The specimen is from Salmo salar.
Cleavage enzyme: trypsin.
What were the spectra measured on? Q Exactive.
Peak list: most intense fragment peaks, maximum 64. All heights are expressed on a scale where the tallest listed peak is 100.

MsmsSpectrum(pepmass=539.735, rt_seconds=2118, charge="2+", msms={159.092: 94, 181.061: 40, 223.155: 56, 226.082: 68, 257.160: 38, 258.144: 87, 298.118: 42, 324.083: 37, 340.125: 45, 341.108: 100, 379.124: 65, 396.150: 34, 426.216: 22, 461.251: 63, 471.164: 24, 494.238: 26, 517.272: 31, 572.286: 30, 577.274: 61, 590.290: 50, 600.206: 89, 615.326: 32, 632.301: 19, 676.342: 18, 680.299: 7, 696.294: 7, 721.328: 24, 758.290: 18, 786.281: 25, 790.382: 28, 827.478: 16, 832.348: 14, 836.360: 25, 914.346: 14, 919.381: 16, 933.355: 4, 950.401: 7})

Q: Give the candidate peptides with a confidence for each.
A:
#1 QNDMEWQK: near certain

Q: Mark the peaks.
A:
159.092  imm(W)
226.082  b2-NH3
257.160  y2-H2O
258.144  y2-NH3
340.125  b3-H2O
341.108  b3-NH3
461.251  y3
471.164  b4-H2O
572.286  y4-H2O
590.290  y4
600.206  b5-H2O
721.328  y5
786.281  b6-H2O
836.360  y6
914.346  b7-H2O
950.401  y7
Probable co-eluting peptide: YRQEVNM[+15.9949]DAMSTR/3 at m/z 539.58, with y4 494.238, b4 577.274, b5 676.342, y6 680.299, b6 790.382